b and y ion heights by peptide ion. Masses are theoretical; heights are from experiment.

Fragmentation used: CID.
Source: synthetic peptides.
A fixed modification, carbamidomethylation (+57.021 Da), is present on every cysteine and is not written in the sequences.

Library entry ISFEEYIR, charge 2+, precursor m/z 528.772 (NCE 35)
#1 (175.12 60) y1+
#2 (201.12 320) b2+
#3 (288.20 80) y2+
#4 (348.19 20) b3+
#5 (428.71 999) y6++
#6 (451.27 210) y3+
#7 (472.23 60) y7++
#8 (477.23 110) b4+
#9 (580.31 350) y4+
#10 (606.28 50) b5+
#11 (709.35 360) y5+
#12 (769.34 40) b6+
#13 (856.42 959) y6+
#14 (882.42 60) b7+
#15 (943.45 320) y7+

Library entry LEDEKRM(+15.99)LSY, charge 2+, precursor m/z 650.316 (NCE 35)
#1 (243.13 280) b2+
#2 (269.11 110) y2+
#3 (358.16 290) b3+
#4 (382.20 40) y3+
#5 (407.22 140) y6++
#6 (459.72 70) b7++
#7 (471.74 539) y7++
#8 (487.20 280) b4+
#9 (516.26 350) b8++
#10 (529.23 999) y4+
#11 (559.78 809) b9++
#12 (593.77 280) y9++
#13 (615.30 60) b5+
#14 (685.33 280) y5+
#15 (771.40 110) b6+
#16 (813.43 430) y6+
#17 (918.43 110) b7+
#18 (942.47 160) y7+
#19 (1031.52 60) b8+
#20 (1057.50 230) y8+

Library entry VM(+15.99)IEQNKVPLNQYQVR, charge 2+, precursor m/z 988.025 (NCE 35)
#1 (693.37 16) y5+
#2 (731.34 16) b6+
#3 (743.91 16) y12++
#4 (807.41 49) y6+
#5 (808.43 33) y13++
#6 (859.43 65) b7+
#7 (864.97 49) y14++
#8 (938.49 33) y15++
#9 (958.50 360) b8+
#10 (1017.55 999) y8+
#11 (1116.62 229) y9+
#12 (1244.71 65) y10+
#13 (1358.75 49) y11+
#14 (1486.81 33) y12+

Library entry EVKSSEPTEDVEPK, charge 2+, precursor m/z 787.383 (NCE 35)
#1 (244.17 250) y2+
#2 (357.21 40) b3+
#3 (373.21 40) y3+
#4 (379.19 10) b7++
#5 (429.71 20) b8++
#6 (444.25 70) b4+
#7 (472.28 260) y4+
#8 (494.24 20) b9++
#9 (531.28 20) b5+
#10 (551.75 20) b10++
#11 (587.30 110) y5+
#12 (601.28 30) b11++
#13 (660.32 190) b6+
#14 (673.33 889) y12++
#15 (714.33 120) b13++
#16 (716.35 90) y6+
#17 (722.86 569) y13++
#18 (757.37 110) b7+
#19 (817.39 40) y7+
#20 (858.42 20) b8+
#21 (914.45 999) y8+
#22 (987.46 60) b9+
#23 (1043.49 180) y9+
#24 (1102.49 270) b10+
#25 (1130.52 300) y10+
#26 (1201.56 100) b11+
#27 (1217.55 659) y11+
#28 (1330.60 320) b12+
#29 (1345.65 30) y12+
#30 (1427.65 20) b13+

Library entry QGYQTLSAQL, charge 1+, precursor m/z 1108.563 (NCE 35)
#1 (349.15 28) b3+
#2 (418.23 28) y4+
#3 (477.21 111) b4+
#4 (531.31 28) y5+
#5 (578.26 28) b5+
#6 (632.36 194) y6+
#7 (691.34 291) b6+
#8 (760.42 264) y7+
#9 (778.37 153) b7+
#10 (849.41 472) b8+
#11 (923.48 83) y8+
#12 (977.47 999) b9+
#13 (980.50 28) y9+

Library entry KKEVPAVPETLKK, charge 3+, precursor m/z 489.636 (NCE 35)
#1 (147.11 10) y1+
#2 (245.17 10) y4++
#3 (257.20 20) b2+
#4 (291.68 10) b5++
#5 (327.20 80) b6++
#6 (358.22 969) y6++
#7 (376.74 599) b7++
#8 (386.24 10) b3+
#9 (388.29 20) y3+
#10 (407.76 90) y7++
#11 (425.26 40) b8++
#12 (443.27 30) y8++
#13 (540.31 10) b10++
#14 (541.33 20) y10++
#15 (582.36 20) b5+
#16 (596.85 40) b11++
#17 (605.86 70) y11++
#18 (618.38 60) y5+
#19 (653.40 130) b6+
#20 (660.90 80) b12++
#21 (669.90 500) y12++
#22 (715.43 999) y6+
#23 (752.47 490) b7+
#24 (814.50 20) y7+
#25 (982.59 20) y9+

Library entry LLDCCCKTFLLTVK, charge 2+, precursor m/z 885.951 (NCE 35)
#1 (347.23 133) y3+
#2 (460.31 133) y4+
#3 (555.32 133) y9++
#4 (573.40 133) y5+
#5 (599.76 133) b9++
#6 (656.30 200) b10++
#7 (712.84 266) b11++
#8 (715.35 866) y11++
#9 (720.47 200) y6+
#10 (763.36 200) b12++
#11 (772.87 932) y12++
#12 (812.90 266) b13++
#13 (821.51 533) y7+
#14 (822.29 999) b6+
#15 (829.41 333) y13++
#16 (949.61 200) y8+
#17 (950.39 133) b7+
#18 (1051.44 133) b8+
#19 (1109.64 133) y9+
#20 (1198.51 200) b9+
#21 (1269.67 133) y10+
#22 (1311.59 67) b10+
#23 (1424.67 200) b11+
#24 (1525.72 133) b12+
#25 (1544.73 67) y12+
#26 (1624.79 133) b13+

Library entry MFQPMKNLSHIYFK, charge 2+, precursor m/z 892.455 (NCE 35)
#1 (279.12 40) b2+
#2 (294.18 60) y2+
#3 (407.17 140) b3+
#4 (457.24 240) y3+
#5 (504.23 20) b4+
#6 (570.33 130) y4+
#7 (575.32 40) y9++
#8 (607.79 90) b10++
#9 (635.27 40) b5+
#10 (640.84 10) y10++
#11 (664.34 170) b11++
#12 (689.37 519) y11++
#13 (707.39 120) y5+
#14 (745.87 350) b12++
#15 (753.40 60) y12++
#16 (763.36 40) b6+
#17 (794.42 160) y6+
#18 (819.40 260) b13++
#19 (826.93 100) y13++
#20 (877.41 50) b7+
#21 (907.50 80) y7+
#22 (990.49 80) b8+
#23 (1021.55 310) y8+
#24 (1077.52 50) b9+
#25 (1149.64 150) y9+
#26 (1214.58 150) b10+
#27 (1280.68 40) y10+
#28 (1327.66 390) b11+
#29 (1377.73 999) y11+
#30 (1490.73 120) b12+
#31 (1505.79 20) y12+
#32 (1637.80 20) b13+

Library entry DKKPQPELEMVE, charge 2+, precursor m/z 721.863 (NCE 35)
#1 (244.13 80) b2+
#2 (247.13 90) y2+
#3 (347.70 10) b6++
#4 (372.22 110) b3+
#5 (378.17 60) y3+
#6 (412.22 10) b7++
#7 (468.76 40) b8++
#8 (469.28 120) b4+
#9 (507.21 40) y4+
#10 (533.28 100) b9++
#11 (597.34 500) b5+
#12 (598.80 160) b10++
#13 (600.30 170) y10++
#14 (620.30 50) y5+
#15 (648.34 999) b11++
#16 (664.35 500) y11++
#17 (694.39 160) b6+
#18 (823.43 140) b7+
#19 (846.39 490) y7+
#20 (936.51 250) b8+
#21 (974.45 20) y8+
#22 (1065.56 280) b9+
#23 (1071.50 440) y9+
#24 (1196.60 290) b10+
#25 (1199.60 200) y10+
#26 (1295.67 50) b11+

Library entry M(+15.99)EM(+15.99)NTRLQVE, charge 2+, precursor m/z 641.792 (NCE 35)
#1 (247.13 110) y2+
#2 (277.09 20) b2+
#3 (375.19 20) y3+
#4 (398.16 20) b6++
#5 (424.12 30) b3+
#6 (454.70 30) b7++
#7 (488.27 50) y4+
#8 (518.73 599) b8++
#9 (538.16 30) b4+
#10 (568.27 999) b9++
#11 (745.42 40) y6+
#12 (795.31 130) b6+
#13 (859.46 50) y7+
#14 (908.40 130) b7+
#15 (1006.50 50) y8+
#16 (1036.46 300) b8+
#17 (1135.52 20) b9+

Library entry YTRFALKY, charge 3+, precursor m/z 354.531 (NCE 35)
#1 (182.08 200) y1+
#2 (212.13 10) y3++
#3 (247.65 10) y4++
#4 (265.12 40) b2+
#5 (284.65 20) b4++
#6 (310.18 30) y2+
#7 (320.17 40) b5++
#8 (321.19 20) y5++
#9 (399.24 310) y6++
#10 (421.22 20) b3+
#11 (423.26 120) y3+
#12 (440.76 50) b7++
#13 (449.76 999) y7++
#14 (494.30 30) y4+
#15 (752.41 20) b6+

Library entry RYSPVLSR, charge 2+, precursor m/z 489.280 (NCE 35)
#1 (175.12 460) y1+
#2 (252.63 20) b4++
#3 (262.15 90) y2+
#4 (286.18 20) y5++
#5 (320.17 130) b2+
#6 (329.70 20) y6++
#7 (358.71 350) b6++
#8 (375.24 100) y3+
#9 (402.22 50) b7++
#10 (407.20 240) b3+
#11 (411.23 20) y7++
#12 (474.30 609) y4+
#13 (504.26 20) b4+
#14 (571.36 420) y5+
#15 (603.32 759) b5+
#16 (658.39 639) y6+
#17 (716.41 919) b6+
#18 (803.44 629) b7+
#19 (821.45 999) y7+

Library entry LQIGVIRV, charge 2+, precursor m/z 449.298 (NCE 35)
#1 (242.15 689) b2+
#2 (274.19 50) y2+
#3 (328.73 20) y6++
#4 (355.23 250) b3+
#5 (387.27 120) y3+
#6 (390.76 200) b7++
#7 (392.76 70) y7++
#8 (412.26 30) b4+
#9 (486.34 40) y4+
#10 (511.32 70) b5+
#11 (543.36 529) y5+
#12 (624.41 30) b6+
#13 (656.45 999) y6+
#14 (784.50 10) y7+

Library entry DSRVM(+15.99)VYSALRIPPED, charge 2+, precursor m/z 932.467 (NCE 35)
#1 (360.14 10) y3+
#2 (457.19 110) y4+
#3 (458.24 20) b4+
#4 (647.83 50) b11++
#5 (704.34 50) b6+
#6 (726.38 40) y6+
#7 (752.90 10) b13++
#8 (801.43 50) b14++
#9 (831.44 20) y14++
#10 (839.46 20) y7+
#11 (865.95 260) b15++
#12 (867.40 30) b7+
#13 (874.95 999) y15++
#14 (910.50 70) y8+
#15 (997.53 30) y9+
#16 (1138.56 30) b10+
#17 (1160.59 20) y10+
#18 (1259.66 10) y11+
#19 (1294.66 10) b11+
#20 (1407.74 20) b12+
#21 (1505.77 10) y13+
#22 (1601.85 20) b14+